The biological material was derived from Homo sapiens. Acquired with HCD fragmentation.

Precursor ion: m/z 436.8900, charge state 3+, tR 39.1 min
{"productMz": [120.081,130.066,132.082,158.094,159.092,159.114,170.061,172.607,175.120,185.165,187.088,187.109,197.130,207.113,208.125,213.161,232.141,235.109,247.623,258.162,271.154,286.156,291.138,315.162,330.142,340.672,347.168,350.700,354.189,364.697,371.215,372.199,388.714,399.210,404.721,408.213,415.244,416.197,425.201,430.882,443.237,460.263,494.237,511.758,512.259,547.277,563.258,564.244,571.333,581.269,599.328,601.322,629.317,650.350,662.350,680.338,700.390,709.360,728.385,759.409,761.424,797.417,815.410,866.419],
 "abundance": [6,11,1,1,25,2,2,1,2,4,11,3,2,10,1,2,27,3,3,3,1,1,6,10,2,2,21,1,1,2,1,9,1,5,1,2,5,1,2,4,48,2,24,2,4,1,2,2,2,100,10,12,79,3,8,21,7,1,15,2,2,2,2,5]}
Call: RNTAWVSFDGR
P(correct): 90%
Next best: nothing close
Chemical formula: C57H85N19O17; Matched intensity: 85%; Cleavages seen: 9 of 10; Source protein: NAD kinase (NADK, O95544); Observed mass: 1307.648 Da; Order not shown by the fragments: R1-N2
Annotated peaks: 175.12 y1+, 232.14 y2+, 347.17 y3+, 494.24 y4+, 247.62 y4++, 581.27 y5+, 291.14 y5++, 680.34 y6+, 340.67 y6++, 866.42 y7+, 271.15 b2+, 372.20 b3+, 443.24 b4+, 629.32 b5+, 315.16 b5++, 728.39 b6+, 364.70 b6++, 815.41 b7+, 408.21 b7++, 158.09 y1-NH3+, 330.14 y3-NH3+, 563.26 y5-H2O+, 564.24 y5-NH3+, 425.20 y7-NH3++, 354.19 b3-H2O+, 399.21 b7-H2O++, 415.24 a4+, 601.32 a5+, 700.39 a6+, 430.88 precursor-H2O+++, 159.11 internal VS-CO, 187.11 internal VS, 207.11 internal SF-CO, 235.11 internal SF, 258.16 internal WV-CO, 286.16 internal WV, 120.08 Imm-F, 159.09 Imm-W